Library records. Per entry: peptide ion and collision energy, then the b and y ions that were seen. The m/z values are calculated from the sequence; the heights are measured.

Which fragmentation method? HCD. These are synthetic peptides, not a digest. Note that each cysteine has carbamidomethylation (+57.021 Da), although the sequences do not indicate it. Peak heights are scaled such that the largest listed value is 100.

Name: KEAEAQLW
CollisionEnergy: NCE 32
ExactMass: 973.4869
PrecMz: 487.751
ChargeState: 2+
mz: [770.404,657.320,529.262,458.225,329.182,318.181,265.134,258.145,205.097]
y: [39,56,23,12,6,28,3,5,100]
ion: ["b7","b6","b5","b4","b3","y2","b5^2","b2","y1"]

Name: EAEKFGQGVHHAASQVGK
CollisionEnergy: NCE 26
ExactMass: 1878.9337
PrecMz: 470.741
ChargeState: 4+
mz: [797.426,725.347,711.865,660.367,638.331,609.821,589.330,584.304,560.625,545.791,518.293,517.611,517.281,483.901,474.913,467.746,458.225,431.261,425.890,406.883,399.217,364.197,303.203,204.134,201.087,147.113]
y: [7,3,12,11,16,11,11,13,26,100,32,35,8,2,15,33,3,3,6,3,14,9,12,14,3,6]
ion: ["y8","b14^2","y14^2","y7","y13^2","y12^2","y6","y17^3","y16^3","y11^2","y5","y15^3","y10^2","b14^3","y14^3","y9^2","b4","y4","y13^3","y12^3","y8^2","y11^3","y3","y2","b2","y1"]

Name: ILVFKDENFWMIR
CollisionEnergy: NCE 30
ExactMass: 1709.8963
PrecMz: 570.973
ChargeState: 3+
mz: [1385.667,1238.599,1110.504,995.477,959.520,866.434,799.413,752.391,742.871,693.337,619.803,605.323,419.243,303.165,288.203,227.175,175.119]
y: [9,23,91,23,8,17,52,23,100,89,85,54,46,14,15,60,33]
ion: ["y10","y9","y8","y7","b8","y6","y12^2","y5","y11^2","y10^2","y9^2","y4","y3","y4^2","y2","b2","y1"]

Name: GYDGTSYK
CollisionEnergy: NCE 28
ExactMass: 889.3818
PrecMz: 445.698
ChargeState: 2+
mz: [670.304,581.220,336.119,335.656,221.092,147.113]
y: [100,3,3,4,66,18]
ion: ["y6","b6","b3","y6^2","b2","y1"]

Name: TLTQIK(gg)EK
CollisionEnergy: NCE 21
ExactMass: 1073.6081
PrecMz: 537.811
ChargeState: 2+
mz: [928.510,860.484,799.467,759.436,631.377,557.329,518.293,487.287,444.245,430.745,316.187,276.155,215.139,147.113]
y: [5,100,5,19,16,6,20,7,4,47,8,5,45,6]
ion: ["b7","y6","b6","y5","y4","b5","y3","y7^2","b4","y6^2","b3","y2","b2","y1"]

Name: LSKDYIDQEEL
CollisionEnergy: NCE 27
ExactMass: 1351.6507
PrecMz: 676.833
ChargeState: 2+
mz: [1239.574,1221.563,1152.542,1092.521,1024.447,963.478,909.420,835.420,746.357,720.393,633.273,611.285,607.309,546.764,518.246,482.243,444.245,418.213,390.187,329.218,261.145,201.123,132.102]
y: [18,43,19,80,3,46,3,51,9,100,17,40,50,45,7,20,24,9,20,7,23,15,47]
ion: ["y10","b10","y9","b9","y8","b8","y7","b7","y6","b6","y5","b10^2","b5","b9^2","y4","b8^2","b4","b7^2","y3","b3","y2","b2","y1"]

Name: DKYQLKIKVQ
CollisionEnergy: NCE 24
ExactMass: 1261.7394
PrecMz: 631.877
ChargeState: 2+
mz: [1116.678,1019.625,1017.609,889.514,856.561,776.430,728.503,648.335,615.419,574.364,558.842,535.251,510.316,509.308,487.324,407.193,374.240,246.145,244.129,147.076]
y: [33,32,25,23,20,16,35,20,33,77,82,12,51,13,22,20,31,45,37,100]
ion: ["b9","y8","b8","b7","y7","b6","y6","b5","y5","y9^2","b9^2","b4","y8^2","b8^2","y4","b3","y3","y2","b2","y1"]

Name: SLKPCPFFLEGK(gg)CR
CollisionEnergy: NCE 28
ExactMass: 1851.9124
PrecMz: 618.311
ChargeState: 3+
mz: [1267.625,1219.618,1170.572,1090.575,1023.504,977.491,876.436,830.423,826.905,763.352,762.858,714.332,683.354,634.309,586.302,577.287,545.791,512.256,489.249,438.721,415.715,382.179,342.181,335.150,329.218,317.658,293.655,289.147,201.123,175.119]
y: [9,1,2,8,26,32,56,35,17,100,20,3,1,89,21,10,3,4,7,10,12,5,8,8,2,4,3,1,10,3]
ion: ["y9","b10","y8","b9","y7","b8","y6","b7","y12^2","y5","y11^2","y10^2","b6","y4","b5","y3","b9^2","y7^2","b8^2","y6^2","b7^2","y5^2","b6^2","y2","b3","y4^2","b5^2","y3^2","b2","y1"]

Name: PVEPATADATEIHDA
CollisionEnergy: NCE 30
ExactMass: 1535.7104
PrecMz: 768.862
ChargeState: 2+
mz: [1211.554,1195.584,1082.500,942.416,871.379,781.373,756.352,724.339,685.315,666.825,595.309,584.267,494.261,455.225,342.141,326.171,197.128]
y: [18,17,14,28,28,22,38,26,21,12,7,15,7,22,86,100,63]
ion: ["y12","b12","b11","y9","y8","b8","y7","b14^2","y6","b13^2","b6","y5","b5","y4","y3","b3","b2"]